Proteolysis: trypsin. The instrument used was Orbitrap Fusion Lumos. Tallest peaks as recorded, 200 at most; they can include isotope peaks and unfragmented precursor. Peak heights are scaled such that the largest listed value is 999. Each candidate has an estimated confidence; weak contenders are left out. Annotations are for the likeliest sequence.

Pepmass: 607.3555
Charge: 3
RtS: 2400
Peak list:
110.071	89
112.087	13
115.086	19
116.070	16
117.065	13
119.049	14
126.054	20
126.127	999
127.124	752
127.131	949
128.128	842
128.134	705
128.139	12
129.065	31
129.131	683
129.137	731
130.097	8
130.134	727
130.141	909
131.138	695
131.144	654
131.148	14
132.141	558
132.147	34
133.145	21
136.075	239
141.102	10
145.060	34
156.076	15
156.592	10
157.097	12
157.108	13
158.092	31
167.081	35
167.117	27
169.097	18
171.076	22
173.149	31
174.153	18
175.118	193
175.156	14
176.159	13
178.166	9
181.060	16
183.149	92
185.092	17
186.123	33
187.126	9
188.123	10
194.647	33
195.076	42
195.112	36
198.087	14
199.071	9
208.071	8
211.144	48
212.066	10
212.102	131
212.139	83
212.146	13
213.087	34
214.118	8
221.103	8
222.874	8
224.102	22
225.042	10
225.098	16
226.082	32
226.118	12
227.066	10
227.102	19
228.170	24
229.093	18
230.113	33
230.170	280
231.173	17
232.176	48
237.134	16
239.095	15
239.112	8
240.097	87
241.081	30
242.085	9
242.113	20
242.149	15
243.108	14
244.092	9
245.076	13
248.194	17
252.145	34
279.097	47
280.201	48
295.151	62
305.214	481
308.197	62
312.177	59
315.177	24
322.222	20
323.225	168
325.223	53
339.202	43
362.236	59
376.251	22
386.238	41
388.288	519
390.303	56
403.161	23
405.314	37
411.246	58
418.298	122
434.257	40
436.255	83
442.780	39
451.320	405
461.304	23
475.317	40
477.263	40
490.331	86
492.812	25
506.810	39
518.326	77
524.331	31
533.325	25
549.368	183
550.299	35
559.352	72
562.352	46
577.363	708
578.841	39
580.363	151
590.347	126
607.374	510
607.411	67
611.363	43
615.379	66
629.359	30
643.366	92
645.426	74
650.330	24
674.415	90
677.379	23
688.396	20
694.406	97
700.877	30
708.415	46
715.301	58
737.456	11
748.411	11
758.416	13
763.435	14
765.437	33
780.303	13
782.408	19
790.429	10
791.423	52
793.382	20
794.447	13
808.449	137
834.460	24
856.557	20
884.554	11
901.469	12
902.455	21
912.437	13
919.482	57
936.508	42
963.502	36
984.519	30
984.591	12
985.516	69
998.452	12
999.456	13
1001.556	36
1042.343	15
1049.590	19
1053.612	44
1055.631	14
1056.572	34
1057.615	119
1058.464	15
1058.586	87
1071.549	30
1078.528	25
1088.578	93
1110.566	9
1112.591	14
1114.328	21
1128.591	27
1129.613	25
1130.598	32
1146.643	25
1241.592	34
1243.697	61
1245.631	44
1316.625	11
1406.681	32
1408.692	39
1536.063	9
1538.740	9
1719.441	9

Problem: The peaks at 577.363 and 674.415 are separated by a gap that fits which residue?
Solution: They sit 97.052 apart, and that matches proline (P) (residue mass 97.053).

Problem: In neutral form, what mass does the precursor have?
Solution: From (m/z − 1.00728) × 3 we get 1819.045 Da.

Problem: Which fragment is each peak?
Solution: y1 451.320, y2 580.363, y3 694.406, y4 808.449, y5 936.508, y6 1049.590, y7 1146.643, y8 1243.697, b2 145.060, b3 577.363, b4 674.415, b5++ 386.238, b6 884.554, b6++ 442.780, b7++ 506.810, y2-H2O 562.352, y3-NH3 677.379, y4-NH3 791.423, y5-NH3 919.482, y7-NH3 1129.613, b3-H2O 559.352, a2 117.065, a3 549.368, a6 856.557, int. PPL 308.197, int. PLQ 339.202, int. PPLQ 436.255, int. PPLQN 550.299, tag ion 305.214, reporter ion 126.127, reporter ion 127.124, reporter ion 127.131, reporter ion 128.128, reporter ion 128.134, reporter ion 128.139, reporter ion 129.131, reporter ion 129.137, reporter ion 130.134, reporter ion 130.141, reporter ion 131.138, reporter ion 131.144, reporter ion 131.148, reporter ion 132.141, reporter ion 132.147, reporter ion 133.145

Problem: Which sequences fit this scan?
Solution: SGK(tmtpro)PPLQNNEK(tmtpro) - 0.99

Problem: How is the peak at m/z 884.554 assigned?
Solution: The ion b6 gives the peak at m/z 884.554; it corresponds to the first 6 residues (SGKPPL), charge 1+.